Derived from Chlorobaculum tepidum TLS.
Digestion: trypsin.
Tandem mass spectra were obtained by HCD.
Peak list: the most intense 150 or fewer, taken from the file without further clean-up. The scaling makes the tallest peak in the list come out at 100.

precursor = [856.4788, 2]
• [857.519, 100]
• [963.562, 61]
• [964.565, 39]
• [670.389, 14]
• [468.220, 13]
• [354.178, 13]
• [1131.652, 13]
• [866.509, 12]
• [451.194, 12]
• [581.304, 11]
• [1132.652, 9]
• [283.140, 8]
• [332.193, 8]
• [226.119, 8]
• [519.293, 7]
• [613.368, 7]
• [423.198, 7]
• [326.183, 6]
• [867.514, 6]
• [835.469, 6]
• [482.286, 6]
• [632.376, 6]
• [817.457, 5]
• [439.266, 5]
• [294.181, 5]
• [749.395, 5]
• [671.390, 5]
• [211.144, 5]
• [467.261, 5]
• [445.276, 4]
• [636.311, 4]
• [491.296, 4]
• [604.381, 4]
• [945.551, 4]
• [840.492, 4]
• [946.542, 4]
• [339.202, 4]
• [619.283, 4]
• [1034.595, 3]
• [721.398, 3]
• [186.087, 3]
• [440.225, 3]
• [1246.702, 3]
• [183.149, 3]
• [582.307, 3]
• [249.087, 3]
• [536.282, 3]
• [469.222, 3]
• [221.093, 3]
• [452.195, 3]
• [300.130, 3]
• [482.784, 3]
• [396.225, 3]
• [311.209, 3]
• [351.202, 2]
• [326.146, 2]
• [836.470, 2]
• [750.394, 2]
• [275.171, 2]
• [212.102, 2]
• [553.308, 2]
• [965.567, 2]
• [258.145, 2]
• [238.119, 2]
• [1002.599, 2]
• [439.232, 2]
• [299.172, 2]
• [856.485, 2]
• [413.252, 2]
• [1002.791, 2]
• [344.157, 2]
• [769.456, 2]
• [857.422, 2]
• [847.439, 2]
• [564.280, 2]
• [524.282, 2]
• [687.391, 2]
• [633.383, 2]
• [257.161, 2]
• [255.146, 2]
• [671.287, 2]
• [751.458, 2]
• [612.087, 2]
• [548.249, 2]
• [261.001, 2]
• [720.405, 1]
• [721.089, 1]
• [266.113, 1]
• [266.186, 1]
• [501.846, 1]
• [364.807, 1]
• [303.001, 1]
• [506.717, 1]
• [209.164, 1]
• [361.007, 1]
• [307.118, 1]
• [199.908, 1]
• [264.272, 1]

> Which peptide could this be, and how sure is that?
IPAGGANPAPPVGPALGQK (prob. 99%)

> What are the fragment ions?
ion	m/z
a2	183.15
int. AN	186.09
b2	211.14
int. NP	212.10
int. PAG	226.12
y2-H2O	257.16
y2-NH3	258.15
y2	275.17
int. ANP	283.14
int. PPV	294.18
int. LGQ	299.17
int. GGAN	300.13
a4	311.21
y3	332.19
b4	339.20
int. PPVG	351.20
int. ANPA	354.18
b5	396.23
a6	439.27
y4	445.28
b6	467.26
int. PAGGAN	468.22
int. PAGGAN iso1	469.22
y10^2	482.29
y10^2 iso1	482.78
int. PAPPVG	519.29
a7	553.31
b7-NH3	564.28
b7	581.30
b7 iso1	582.31
y6	613.37
y7	670.39
y7 iso1	671.39
a9	721.40
b9	749.40
b9 iso1	750.39
y8	769.46
y9	866.51
y9 iso1	867.51
y10-NH3	946.54
y10	963.56
y10 iso1	964.57
y10 iso2	965.57
y11	1034.60
y12	1131.65
y12 iso1	1132.65

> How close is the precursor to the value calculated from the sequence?
With a calculated m/z of 856.4781, the error comes to +0.8 ppm.